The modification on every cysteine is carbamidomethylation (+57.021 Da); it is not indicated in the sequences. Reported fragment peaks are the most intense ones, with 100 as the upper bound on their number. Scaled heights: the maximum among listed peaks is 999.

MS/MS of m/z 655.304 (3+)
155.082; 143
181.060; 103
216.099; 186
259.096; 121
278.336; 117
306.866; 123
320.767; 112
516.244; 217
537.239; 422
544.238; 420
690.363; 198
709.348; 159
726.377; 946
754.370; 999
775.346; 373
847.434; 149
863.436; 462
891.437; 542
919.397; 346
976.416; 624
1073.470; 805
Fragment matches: [(155.082, "int PG"), (516.244, "a4"), (537.239, "y15(2+)"), (544.238, "b4"), (726.377, "a6"), (754.370, "b6"), (775.346, "y11"), (863.436, "a7"), (891.437, "b7"), (919.397, "y13"), (976.416, "y14"), (1073.470, "y15")]
Rank 1: REEEPIHPGGSGGGGSGGGGGR, 90%
Calculated mass: 1962.8892 Da | Cleavages seen: 6 of 21 | Neutral mass: 1962.890 Da

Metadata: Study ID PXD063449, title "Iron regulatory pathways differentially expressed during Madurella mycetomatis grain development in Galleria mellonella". This sample is of Madurella mycetomatis origin. Cleavage enzyme: trypsin. Acquired on Q Exactive with HCD.